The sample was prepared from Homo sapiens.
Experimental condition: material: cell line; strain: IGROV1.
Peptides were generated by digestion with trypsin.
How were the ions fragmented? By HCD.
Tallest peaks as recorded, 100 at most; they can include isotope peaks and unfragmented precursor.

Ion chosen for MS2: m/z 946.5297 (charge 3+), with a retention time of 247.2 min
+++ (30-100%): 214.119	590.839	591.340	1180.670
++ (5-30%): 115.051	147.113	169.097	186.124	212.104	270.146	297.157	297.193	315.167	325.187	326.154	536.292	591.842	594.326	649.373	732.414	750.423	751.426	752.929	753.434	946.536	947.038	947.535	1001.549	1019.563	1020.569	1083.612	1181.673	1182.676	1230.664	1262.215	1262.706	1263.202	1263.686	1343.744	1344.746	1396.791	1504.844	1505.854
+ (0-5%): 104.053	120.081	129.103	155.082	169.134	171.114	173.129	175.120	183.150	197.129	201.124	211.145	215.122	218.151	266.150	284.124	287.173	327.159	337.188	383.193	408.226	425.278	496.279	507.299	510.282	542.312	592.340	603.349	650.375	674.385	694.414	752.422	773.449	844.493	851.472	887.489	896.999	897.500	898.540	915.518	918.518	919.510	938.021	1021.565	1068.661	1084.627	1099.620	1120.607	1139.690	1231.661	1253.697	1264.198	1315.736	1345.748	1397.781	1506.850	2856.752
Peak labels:
104.053 M immonium
115.051 b1
129.103 y1-H2O
147.113 y1
155.082 internal-PG
169.097 internal-PA
171.114 internal-GL
183.150 internal-PL-CO
186.124 a2
201.124 y2-NH3
211.145 internal-PL
212.104 internal-PGG
214.119 b2
215.122 b2 13C
218.151 y2
266.150 internal-PPA
270.146 internal-TPA
287.173 a3
297.157 b3-H2O
315.167 b3
325.187 internal-PGGL
326.154 internal-PPM
327.159 internal-PPM 13C
337.188 internal-PPAA
408.226 internal-PPAAA
425.278 internal-PLLT
536.292 internal-PPMPL
542.312 y13^2
590.839 y14^2
591.340 y14^2 13C
591.842 y14^2 13C2
592.340 y14^2 13C3
603.349 y7
649.373 internal-PPMPLL
650.375 internal-PPMPLL 13C
674.385 y8
752.929 y18^2
753.434 y18^2 13C
773.449 y9
844.493 y10
887.489 y21^2
915.518 y11
938.021 y22^2
1083.612 y13
1099.620 y25^2
1180.670 y14
1181.673 y14 13C
1182.676 y14 13C2
1253.697 y28-NH3^2
1262.215 y28^2
1262.706 y28^2 13C
1263.202 y28^2 13C2
1315.736 b13-H2O
1504.844 y18
1505.854 y18 13C
1506.850 y18 13C2
Suggested sequence: (carb)-AVTPPMPLLTPATPGGLPPAAAVAAAAATAK (secure, 99%)
Formula: C128H213N33O37S; Calculated mass: 2836.5521 Da; Matched intensity: 70%; Bond coverage: 16 of 30